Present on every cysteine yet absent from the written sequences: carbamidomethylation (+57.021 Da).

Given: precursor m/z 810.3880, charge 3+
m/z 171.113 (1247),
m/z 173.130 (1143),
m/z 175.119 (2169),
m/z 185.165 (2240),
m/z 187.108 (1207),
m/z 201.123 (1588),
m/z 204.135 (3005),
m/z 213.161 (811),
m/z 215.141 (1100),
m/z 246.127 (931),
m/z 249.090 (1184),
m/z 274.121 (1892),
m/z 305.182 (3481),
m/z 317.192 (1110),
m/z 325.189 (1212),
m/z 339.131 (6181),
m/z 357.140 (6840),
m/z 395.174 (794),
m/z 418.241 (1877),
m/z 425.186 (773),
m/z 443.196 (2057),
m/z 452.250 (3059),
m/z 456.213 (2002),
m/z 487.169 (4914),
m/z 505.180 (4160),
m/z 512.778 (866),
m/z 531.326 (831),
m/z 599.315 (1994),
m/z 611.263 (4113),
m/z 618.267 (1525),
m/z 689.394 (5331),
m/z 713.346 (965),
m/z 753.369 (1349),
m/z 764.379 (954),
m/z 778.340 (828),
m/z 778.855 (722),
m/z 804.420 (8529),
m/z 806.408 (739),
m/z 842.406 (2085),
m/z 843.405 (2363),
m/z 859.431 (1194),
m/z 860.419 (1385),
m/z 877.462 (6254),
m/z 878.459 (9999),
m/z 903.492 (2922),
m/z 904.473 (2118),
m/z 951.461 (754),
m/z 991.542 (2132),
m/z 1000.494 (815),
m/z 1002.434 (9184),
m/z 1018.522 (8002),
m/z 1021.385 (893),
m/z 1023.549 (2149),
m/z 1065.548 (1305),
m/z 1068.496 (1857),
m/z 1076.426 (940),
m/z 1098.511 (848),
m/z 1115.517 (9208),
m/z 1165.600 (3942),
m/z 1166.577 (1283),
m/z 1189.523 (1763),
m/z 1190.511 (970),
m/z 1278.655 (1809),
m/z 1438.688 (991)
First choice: [+42.0106]-SGSTVDSTTLCLFDVDGTLTAAR - 99%
Molecular formula: C101H165N27O40S
Calculated mass: 2428.1428 Da
Error: -0.3 ppm
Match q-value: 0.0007
Source protein: Phosphomannomutase (pmm2, Q7ZTZ3)
Residues: 2-24
Taxon: Danio rerio
Measured neutral mass: 2428.142 Da
Order taken from the database: S1-L10, G17-T18
Annotation: 175.119 = y1 | 317.192 = y3 | 357.140 = b4-H2O | 418.241 = y4 | 452.250 = y9(2+) | 456.213 = b5-H2O | 531.326 = y5 | 689.394 = y7 | 804.420 = y8 | 903.492 = y9 | 1000.494 = y10-H2O | 1018.522 = y10 | 1165.600 = y11 | 1278.655 = y12 | 1438.688 = y13

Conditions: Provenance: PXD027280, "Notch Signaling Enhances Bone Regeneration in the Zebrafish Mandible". Sample species: Danio rerio. Sample conditions: material: regenerating mandible tissue. The protease here was trypsin. Instrument = Q Exactive HF. The peak lists were processed by MaxQuant, which moves fragments of known charge to their 1+ m/z.